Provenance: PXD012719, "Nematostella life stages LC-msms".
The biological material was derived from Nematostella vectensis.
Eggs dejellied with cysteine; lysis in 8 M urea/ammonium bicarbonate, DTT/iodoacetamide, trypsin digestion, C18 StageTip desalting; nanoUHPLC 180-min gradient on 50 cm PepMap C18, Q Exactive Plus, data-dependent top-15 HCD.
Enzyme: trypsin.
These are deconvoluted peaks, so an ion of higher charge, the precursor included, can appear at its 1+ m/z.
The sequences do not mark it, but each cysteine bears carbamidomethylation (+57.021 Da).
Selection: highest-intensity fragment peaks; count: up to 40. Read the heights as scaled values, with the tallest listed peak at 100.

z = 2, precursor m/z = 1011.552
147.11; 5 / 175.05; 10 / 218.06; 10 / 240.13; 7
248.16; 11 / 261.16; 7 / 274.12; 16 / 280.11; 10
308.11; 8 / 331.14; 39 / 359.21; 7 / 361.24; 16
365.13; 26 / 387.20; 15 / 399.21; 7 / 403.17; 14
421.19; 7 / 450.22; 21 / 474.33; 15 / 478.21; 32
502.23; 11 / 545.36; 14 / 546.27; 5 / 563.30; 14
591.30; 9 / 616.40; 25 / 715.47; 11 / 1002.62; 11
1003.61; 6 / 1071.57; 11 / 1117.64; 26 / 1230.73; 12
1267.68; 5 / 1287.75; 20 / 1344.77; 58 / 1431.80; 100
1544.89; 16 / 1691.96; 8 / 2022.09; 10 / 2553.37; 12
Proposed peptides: {"IGCFLSGGLDSSLVAALLTK": "almost certain"}
PTMs: only the fixed ones; Elemental formula: C90H152N22O28S; Theoretical neutral mass: 2021.0867 Da; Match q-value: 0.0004; Source protein: Asparagine synthetase [glutamine-hydrolyzing] (NEMVEDRAFT_v1g163815, A7RXD3); Taxon: Nematostella vectensis; Order not shown by the fragments: I1-C3, S11-L13
Peak identities:
147.11	y1+
218.06	internal GC
248.16	y2+
261.16	internal FL
280.11	internal CF-CO
308.11	internal CF
331.14	b3+
361.24	y3+
365.13	internal GCF
421.19	internal CFL
450.22	a4+
474.33	y4+
478.21	b4+
545.36	y5+
563.30	a5+
591.30	b5+
616.40	y6+
715.47	y7+
1002.62	y10+
1117.64	y11+
1230.73	y12+
1287.75	y13+
1344.77	y14+
1431.80	y15+
1544.89	y16+
1691.96	y17+
2022.09	prec+